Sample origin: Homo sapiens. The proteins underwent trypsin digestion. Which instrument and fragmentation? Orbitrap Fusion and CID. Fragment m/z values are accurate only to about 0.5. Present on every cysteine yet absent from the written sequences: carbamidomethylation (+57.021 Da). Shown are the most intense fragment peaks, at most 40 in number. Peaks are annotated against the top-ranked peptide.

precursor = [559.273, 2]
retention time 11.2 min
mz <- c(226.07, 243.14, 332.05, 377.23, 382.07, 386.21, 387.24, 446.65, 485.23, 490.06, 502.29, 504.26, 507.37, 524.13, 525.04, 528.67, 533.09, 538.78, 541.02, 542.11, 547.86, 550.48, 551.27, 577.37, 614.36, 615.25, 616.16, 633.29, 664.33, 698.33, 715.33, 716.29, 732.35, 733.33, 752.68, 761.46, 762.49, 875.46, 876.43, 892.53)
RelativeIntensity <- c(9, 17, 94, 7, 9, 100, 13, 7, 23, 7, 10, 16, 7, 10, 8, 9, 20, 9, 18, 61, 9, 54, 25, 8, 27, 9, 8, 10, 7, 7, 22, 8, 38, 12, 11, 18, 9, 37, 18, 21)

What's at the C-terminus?
Arginine [R].

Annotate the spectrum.
y3: 386.21
y4: 485.23
y5: 614.36
y6: 761.46
y7: 875.46
y8²⁺: 502.29
b2: 243.14
b4: 504.26
b5: 633.29
b6: 732.35
b2-NH3: 226.07
b6-NH3: 715.33
precursor-H2O²⁺: 550.48
y3 M+1: 387.24
b6-NH3 M+1: 716.29
b6 M+1: 733.33
y6 M+1: 762.49
y7 M+1: 876.43

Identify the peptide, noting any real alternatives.
NQNFEVPNR, secure, 99%